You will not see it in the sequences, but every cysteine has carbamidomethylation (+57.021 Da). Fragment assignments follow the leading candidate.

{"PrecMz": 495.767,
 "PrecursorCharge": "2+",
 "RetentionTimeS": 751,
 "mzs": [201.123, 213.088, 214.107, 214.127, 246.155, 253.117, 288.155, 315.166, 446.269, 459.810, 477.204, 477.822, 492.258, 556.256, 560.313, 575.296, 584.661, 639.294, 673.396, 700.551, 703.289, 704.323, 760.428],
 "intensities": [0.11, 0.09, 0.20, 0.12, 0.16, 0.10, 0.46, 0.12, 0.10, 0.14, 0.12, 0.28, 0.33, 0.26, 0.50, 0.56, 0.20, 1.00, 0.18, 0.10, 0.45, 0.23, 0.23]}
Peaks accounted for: y2 +AR 246.16 | y3 +K(lac) 446.27 | y4 +N 560.31 | y5 +L 673.40 | y6 +S 760.43 | b2-H2O 213.09 | SLN internal 315.17
Peptide candidates:
- ETSLNK(lac)AR, likely
Precursor neutral mass: 989.519 Da

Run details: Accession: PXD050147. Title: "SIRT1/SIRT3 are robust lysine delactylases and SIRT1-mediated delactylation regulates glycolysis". In terms of species, the sample is from Homo sapiens. The study asks whether the sirtuins SIRT1 and SIRT3 remove lysine lactylation (Kla) and which proteins they target. Proteins from wild-type, SIRT1 knockout and SIRT3 knockout HepG2 cells were digested, and lactylated or acetylated peptides were enriched with pan-specific antibodies and quantified. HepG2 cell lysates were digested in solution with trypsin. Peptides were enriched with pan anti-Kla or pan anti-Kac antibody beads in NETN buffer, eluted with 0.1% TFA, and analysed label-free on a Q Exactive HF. Recorded for this sample: strain: HepG2; material: cells; health: hepatoblastoma; genotype: wild type; extract: lysine lactylation peptide enrichment (pan anti-Kla). The proteins underwent trypsin digestion. The fragmentation method was HCD, and the measurements were made on Q Exactive HF.